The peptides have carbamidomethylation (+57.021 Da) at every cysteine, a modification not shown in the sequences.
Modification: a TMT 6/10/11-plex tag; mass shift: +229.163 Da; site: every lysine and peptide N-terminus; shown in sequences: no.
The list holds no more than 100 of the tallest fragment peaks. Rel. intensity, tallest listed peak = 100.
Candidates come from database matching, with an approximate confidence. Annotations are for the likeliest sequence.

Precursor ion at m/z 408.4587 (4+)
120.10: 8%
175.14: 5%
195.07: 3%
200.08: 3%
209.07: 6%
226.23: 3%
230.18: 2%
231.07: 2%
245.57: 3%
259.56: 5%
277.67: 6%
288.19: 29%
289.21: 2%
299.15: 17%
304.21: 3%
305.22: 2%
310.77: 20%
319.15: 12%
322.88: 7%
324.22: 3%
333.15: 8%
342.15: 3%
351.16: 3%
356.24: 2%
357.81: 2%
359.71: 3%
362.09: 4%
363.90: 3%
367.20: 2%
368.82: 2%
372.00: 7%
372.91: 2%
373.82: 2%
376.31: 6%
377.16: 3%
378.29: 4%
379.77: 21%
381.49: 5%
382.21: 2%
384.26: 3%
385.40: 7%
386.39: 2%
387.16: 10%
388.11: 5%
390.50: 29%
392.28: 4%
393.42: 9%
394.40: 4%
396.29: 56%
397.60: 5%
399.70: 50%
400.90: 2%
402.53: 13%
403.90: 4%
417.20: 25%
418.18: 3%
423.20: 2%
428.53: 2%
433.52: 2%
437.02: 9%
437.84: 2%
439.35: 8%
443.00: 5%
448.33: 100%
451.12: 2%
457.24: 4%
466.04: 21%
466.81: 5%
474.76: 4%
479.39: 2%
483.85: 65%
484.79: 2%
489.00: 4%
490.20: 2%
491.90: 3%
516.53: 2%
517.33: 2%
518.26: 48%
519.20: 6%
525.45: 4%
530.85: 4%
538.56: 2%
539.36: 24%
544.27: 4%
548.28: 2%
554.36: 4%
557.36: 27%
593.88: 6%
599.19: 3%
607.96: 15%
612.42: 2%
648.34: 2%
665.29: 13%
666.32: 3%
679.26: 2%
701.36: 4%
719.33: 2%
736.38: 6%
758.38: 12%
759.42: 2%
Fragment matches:
175.14,y1+ +R
288.19,y2+ +L
417.20,y3+ +E
554.36,y4+ +H
701.36,y5+ +F
758.38,y6+ +G
379.77,y6++
448.33,y7++ +H
299.15,y7+++
483.85,y8++ +A
557.36,y9++ +F
518.26,b2+ +CQ
665.29,b3+ +F
736.38,b4+ +A
437.02,b5++ +H
466.04,b6++ +G
539.36,b7++ +F
607.96,b8++ +H
439.35,y7-H2O++
120.10,F immonium
418.18,y3+ 13C
519.20,b2+ 13C
666.32,b3+ 13C
759.42,y6+ 13C
First choice: CQFAHGFHELR
P(correct): 99%
Also possible: none close
PTMs: only the fixed ones
Formula: C70[13C]4H108N21[15N]O18S
Calculated mass: 1629.8037 Da
Precursor mass error: +1.2 ppm
Matched intensity: 53%
Bond coverage: 9 of 10
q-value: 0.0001
Organism: Homo sapiens
Neutral mass: 1629.806 Da
Residues whose order the peaks leave open: C1-Q2

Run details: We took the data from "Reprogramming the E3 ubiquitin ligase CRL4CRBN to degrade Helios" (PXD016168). The sample material stems from Homo sapiens. The study develops small-molecule molecular glues that reprogram the CRL4-CRBN E3 ligase to degrade the Treg transcription factor Helios. Global proteomics in Jurkat cells treated with DMSO (triplicate) or 1 µM of compound ALV1 or ALV2 for 4 hours assesses degradation selectivity, with all conditions multiplexed in one TMT 11-plex pool analysed as 24 fractions. Recorded for this sample: run type: fraction series; strain: Jurkat; material: cells; health: T-cell acute lymphoblastic leukemia cell line; time: 4 hours; tmt channels: vehicle (DMSO) x3, ALV1 1 µM, ALV2 1 µM; fraction: 3. Proteins were digested with trypsin. Measured on Orbitrap Fusion Lumos (CID). Fragment tolerance: 0.5 m/z.